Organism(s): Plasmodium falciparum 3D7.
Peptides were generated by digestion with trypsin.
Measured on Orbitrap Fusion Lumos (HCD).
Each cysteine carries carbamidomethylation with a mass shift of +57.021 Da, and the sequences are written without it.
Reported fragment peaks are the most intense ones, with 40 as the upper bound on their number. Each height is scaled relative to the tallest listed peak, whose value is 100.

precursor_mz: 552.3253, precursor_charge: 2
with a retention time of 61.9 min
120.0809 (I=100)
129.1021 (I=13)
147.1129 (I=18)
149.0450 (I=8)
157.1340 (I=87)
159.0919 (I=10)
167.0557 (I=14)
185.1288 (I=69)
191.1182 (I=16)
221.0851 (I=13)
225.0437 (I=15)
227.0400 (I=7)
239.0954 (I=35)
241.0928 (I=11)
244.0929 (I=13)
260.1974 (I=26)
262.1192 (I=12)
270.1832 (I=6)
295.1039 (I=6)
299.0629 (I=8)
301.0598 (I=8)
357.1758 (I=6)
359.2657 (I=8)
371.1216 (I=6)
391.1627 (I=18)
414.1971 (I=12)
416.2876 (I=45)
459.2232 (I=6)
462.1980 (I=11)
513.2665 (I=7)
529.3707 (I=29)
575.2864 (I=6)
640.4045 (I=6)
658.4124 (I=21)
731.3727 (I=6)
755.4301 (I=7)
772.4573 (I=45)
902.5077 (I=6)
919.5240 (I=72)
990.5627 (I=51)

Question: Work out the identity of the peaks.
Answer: 147.1129 y1+ +K, 260.1974 y2+ +L, 359.2657 y3+ +V, 416.2876 y4+ +G, 529.3707 y5+ +I, 658.4124 y6+ +E, 772.4573 y7+ +N, 919.5240 y8+ +F, 990.5627 y9+ +A, 185.1288 b2+ +IA, 575.2864 b5+ +FNE, 129.1021 y1-H2O+, 640.4045 y6-H2O+, 755.4301 y7-NH3+, 902.5077 y8-NH3+, 157.1340 a2+, 244.0929 int NE, 262.1192 int FN, 270.1832 int IGV, 357.1758 int NEI, 391.1627 int FNE, 414.1971 int NEIG, 462.1980 int AFNE, 120.0809 imm. F

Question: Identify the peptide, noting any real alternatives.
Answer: IAFNEIGVLK, 0.99

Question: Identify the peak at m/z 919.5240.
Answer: m/z 919.5240 is assigned as y8+, that is, the last 8 residues (FNEIGVLK), charge 1+.

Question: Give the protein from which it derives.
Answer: GTPase-activating protein, putative (PF3D7_1114200, Q8IIL9), residues 344 to 353.

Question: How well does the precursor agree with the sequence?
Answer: The calculated m/z is 552.3266, so the error is -2.4 ppm.

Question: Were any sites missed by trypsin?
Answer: Zero.